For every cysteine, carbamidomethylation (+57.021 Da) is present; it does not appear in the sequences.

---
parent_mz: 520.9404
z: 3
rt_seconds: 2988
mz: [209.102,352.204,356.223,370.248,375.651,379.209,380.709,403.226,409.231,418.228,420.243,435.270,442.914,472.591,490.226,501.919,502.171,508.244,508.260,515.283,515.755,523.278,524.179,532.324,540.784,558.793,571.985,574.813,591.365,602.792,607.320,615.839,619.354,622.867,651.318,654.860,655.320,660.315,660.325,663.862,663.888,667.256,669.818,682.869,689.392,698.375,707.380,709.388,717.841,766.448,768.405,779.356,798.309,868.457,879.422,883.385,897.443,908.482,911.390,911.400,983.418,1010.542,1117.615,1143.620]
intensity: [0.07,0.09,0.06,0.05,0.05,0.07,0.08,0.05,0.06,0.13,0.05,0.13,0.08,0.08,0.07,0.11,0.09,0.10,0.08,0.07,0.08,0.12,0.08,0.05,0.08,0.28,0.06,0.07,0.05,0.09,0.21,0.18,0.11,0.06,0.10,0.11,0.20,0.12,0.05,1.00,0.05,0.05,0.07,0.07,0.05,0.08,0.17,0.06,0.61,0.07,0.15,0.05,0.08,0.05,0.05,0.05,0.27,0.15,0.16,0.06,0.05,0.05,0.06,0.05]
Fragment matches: 418.228 -> b8-H2O++, 435.270 -> y3+, 523.278 -> y9++, 532.324 -> internal PIAHI, 558.793 -> y10++, 607.320 -> y5+, 619.354 -> internal PIAHIS, 654.860 -> y12-H2O++, 663.862 -> y12++, 698.375 -> y13-H2O++, 707.380 -> y13++, 908.482 -> y8+
Proposed peptides: {"FSPIAHISTGDLFR": "99%"}
Modifications: none; Mass error: -6.6 ppm; Intensity explained: 35%; Bonds covered: 7 of 13; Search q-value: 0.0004; Order not shown by the fragments: P3-I4, I7-T9, G10-D11, L12-R14

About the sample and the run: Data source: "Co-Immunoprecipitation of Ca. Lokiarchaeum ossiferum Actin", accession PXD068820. The sample material stems from Candidatus Lokiarchaeum ossiferum. Recorded for this sample: material: formaldehyde-crosslinked cell lysate; treatment: anti-Lokiactin antibody pull-down; extract: immunoprecipitation, on-bead digest. The digestion used trypsin. Measurements were performed with timsTOF HT as the instrument.